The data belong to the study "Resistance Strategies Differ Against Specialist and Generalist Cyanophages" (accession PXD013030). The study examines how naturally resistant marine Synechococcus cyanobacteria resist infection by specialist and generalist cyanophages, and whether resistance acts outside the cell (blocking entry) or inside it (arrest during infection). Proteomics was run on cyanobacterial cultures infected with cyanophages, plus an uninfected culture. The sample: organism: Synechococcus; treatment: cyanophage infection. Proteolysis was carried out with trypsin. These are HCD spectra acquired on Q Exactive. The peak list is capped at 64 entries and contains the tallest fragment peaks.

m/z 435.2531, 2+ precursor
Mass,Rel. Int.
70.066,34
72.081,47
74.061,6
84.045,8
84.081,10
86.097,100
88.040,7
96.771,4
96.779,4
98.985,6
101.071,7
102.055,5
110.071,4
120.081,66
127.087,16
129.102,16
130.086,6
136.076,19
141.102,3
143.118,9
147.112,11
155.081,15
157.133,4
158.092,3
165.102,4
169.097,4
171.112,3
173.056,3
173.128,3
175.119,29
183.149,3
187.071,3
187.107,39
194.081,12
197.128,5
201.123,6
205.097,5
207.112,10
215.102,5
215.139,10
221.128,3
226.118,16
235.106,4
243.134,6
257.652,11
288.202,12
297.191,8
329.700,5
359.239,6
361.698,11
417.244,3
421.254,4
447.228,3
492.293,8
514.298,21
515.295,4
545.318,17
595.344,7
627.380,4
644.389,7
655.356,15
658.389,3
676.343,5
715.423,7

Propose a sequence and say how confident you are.
GPAVWALR (confidence 0.99)

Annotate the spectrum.
70.066,imm P
72.081,imm V
86.097,imm L/I
127.087,a2
141.102,int. PA-CO
143.118,int. AV-CO
155.081,b2
158.092,y1-NH3
169.097,int. PA
171.112,int. AV
175.119,y1
226.118,b3
288.202,y2
359.239,y3
545.318,y4
644.389,y5
715.423,y6

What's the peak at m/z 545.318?
The m/z 545.318 peak is y4, meaning the last 4 residues (WALR), charge 1+.

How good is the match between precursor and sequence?
Expected m/z 435.2532; deviation -0.3 ppm.